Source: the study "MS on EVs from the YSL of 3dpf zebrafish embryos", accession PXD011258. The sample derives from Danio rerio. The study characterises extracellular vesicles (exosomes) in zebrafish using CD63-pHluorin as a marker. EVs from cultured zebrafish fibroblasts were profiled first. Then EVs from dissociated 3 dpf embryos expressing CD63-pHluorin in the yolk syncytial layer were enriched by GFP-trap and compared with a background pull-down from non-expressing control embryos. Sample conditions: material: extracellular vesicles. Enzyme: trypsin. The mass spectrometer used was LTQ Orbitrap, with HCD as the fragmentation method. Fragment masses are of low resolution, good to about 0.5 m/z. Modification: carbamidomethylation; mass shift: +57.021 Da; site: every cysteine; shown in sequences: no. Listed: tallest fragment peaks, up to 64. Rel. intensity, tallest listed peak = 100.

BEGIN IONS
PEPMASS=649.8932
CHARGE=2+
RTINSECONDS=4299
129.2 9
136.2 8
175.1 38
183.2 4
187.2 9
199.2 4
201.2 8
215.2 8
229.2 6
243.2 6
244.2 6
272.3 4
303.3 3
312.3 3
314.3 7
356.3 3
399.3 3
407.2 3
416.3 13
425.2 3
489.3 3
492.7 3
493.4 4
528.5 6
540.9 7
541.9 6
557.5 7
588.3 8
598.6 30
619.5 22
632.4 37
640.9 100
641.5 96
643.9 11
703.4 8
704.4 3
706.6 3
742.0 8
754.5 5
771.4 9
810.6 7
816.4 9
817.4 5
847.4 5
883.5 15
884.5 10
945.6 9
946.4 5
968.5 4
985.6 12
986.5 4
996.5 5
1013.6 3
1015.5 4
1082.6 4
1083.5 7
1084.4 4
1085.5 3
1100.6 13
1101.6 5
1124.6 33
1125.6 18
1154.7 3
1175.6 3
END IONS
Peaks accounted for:
| m/z | ion |
|---|---|
| 175.1 | y1 |
| 303.3 | y2 |
| 632.4 | y5 |
| 1100.6 | y9 |
| 199.2 | b1 |
| 312.3 | b2 |
| 425.2 | b3 |
| 996.5 | b8 |
| 1124.6 | b9 |
| 1082.6 | y9-H2O |
| 1083.5 | y9-NH3 |
| 407.2 | b3-H2O |
| 640.9 | p-H2O^2 |
| 1084.4 | y9-NH3 13C |
| 1101.6 | y9 13C |
| 1125.6 | b9 13C |
Top candidate: (+42.01)-RLLLEETVKR
Assignment confidence: 60%
Runners-up: none
Precursor neutral mass: 1297.772 Da